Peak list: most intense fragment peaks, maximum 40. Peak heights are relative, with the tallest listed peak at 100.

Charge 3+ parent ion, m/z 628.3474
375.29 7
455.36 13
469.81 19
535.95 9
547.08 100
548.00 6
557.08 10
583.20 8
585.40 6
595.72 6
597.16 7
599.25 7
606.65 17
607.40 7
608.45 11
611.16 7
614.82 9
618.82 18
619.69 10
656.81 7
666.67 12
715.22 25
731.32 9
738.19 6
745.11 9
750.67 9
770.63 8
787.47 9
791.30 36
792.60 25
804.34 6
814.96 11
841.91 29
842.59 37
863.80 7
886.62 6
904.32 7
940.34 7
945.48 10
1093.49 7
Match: ALAQAPAPAPGPAQGPLPMK
Reliability: 90%
Modified residues: none | Calculated monoisotopic mass: 1882.0135 Da | Error: +3.7 ppm | Matched intensity: 44% | Bonds covered: 8 of 19 | From protein: Specifically androgen-regulated gene protein (SARG, Q9BW04) | Residues the ladder does not order: A1-Q4, A7-A9, P10-G11, P12-A13, Q14-G15, P16-L17, P18-K20
Peak annotations:
m/z 375.29: y3+
m/z 455.36: b5+
m/z 469.81: y9++
m/z 547.08: y11++
m/z 585.40: y5+
m/z 666.67: y14++
m/z 715.22: y15++
m/z 750.67: y16++
m/z 770.63: y7+
m/z 791.30: b9+
m/z 945.48: b11+

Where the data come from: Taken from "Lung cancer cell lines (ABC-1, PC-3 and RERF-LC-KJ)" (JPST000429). Source organism: Homo sapiens. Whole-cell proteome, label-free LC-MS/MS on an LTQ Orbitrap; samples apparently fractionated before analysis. Sample details: strain: ABC-1; material: cells; health: lung adenocarcinoma. The digesting enzyme was trypsin. Data were collected with CID fragmentation on LTQ Orbitrap. Fragment tolerance: 0.5 m/z.